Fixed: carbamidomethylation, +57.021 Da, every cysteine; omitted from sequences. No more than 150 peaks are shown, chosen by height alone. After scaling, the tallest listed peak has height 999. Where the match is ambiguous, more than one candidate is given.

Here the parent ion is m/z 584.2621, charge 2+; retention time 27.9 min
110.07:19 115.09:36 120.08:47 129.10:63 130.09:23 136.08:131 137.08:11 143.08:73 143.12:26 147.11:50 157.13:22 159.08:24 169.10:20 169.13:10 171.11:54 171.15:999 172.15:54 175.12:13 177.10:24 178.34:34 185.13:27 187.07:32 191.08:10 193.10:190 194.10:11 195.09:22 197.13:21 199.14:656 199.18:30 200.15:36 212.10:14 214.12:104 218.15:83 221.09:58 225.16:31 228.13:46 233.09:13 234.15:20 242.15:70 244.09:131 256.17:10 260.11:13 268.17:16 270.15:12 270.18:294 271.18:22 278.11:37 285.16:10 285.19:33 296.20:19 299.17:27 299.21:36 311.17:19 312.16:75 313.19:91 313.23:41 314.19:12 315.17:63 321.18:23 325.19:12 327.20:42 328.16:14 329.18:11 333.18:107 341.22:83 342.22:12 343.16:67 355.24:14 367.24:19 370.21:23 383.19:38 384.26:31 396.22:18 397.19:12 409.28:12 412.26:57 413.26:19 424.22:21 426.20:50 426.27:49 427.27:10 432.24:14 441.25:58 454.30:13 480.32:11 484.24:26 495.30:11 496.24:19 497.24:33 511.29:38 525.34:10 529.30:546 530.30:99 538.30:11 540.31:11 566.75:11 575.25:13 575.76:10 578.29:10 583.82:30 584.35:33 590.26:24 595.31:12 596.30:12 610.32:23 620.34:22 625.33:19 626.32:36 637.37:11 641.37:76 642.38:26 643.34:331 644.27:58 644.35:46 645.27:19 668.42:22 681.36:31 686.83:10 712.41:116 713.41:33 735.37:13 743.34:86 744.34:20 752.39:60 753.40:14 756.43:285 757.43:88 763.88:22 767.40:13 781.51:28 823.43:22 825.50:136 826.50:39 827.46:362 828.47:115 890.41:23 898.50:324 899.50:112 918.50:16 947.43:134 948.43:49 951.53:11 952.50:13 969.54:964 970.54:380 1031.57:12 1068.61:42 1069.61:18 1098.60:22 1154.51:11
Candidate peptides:
  GYGFVCYSSK, probability 0.90
Modifications: only the fixed ones
Molecular formula: C53H74N12O16S
Theoretical neutral mass: 1166.5066 Da
Mass error: +2.6 ppm
Matched intensity: 11%
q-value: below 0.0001
Measured neutral mass: 1166.510 Da
Order not shown by the fragments: G1-Y2
Ions assigned: 147.11 (y1), 234.15 (y2), 321.18 (y3), 484.24 (y4), 644.27 (y5), 743.34 (y6), 890.41 (y7), 947.43 (y8), 221.09 (b2), 278.11 (b3), 129.10 (y1-H2O), 130.09 (y1-NH3), 193.10 (a2), 575.25 (p-H2O++), 120.08 (Imm-F), 136.08 (Imm-Y), 137.08 (Imm-Y isotope), 194.10 (a2 isotope), 575.76 (p-H2O++ isotope), 645.27 (y5 isotope), 744.34 (y6 isotope), 948.43 (y8 isotope)
Further peaks fit a co-eluting peptide: VVAAALNPVDAK, 2+, precursor 584.34. Ions: 199.14 (b2), 218.15 (y2), 270.18 (b3), 333.18 (y3), 341.22 (b4), 412.26 (b5), 432.24 (y4), 525.34 (b6), 529.30 (y5), 643.34 (y6), 756.43 (y7), 827.46 (y8), 898.50 (y9), 969.54 (y10), 1068.61 (y11)

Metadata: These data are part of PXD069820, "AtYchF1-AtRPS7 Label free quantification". The origin of the sample is Arabidopsis thaliana. Label-free proteomics of Arabidopsis seedlings overexpressing AtYchF1 or AtRPS7 in their respective knockdown mutant backgrounds. Lines expressing interaction-deficient mutant forms are included to assess the functional significance of the YchF1–RPS7 interaction, with Columbia wild type as a control. Sample details: material: whole seedlings; time: 11 days old. The enzyme used for digestion was trypsin. Measured on Orbitrap Fusion Lumos (HCD).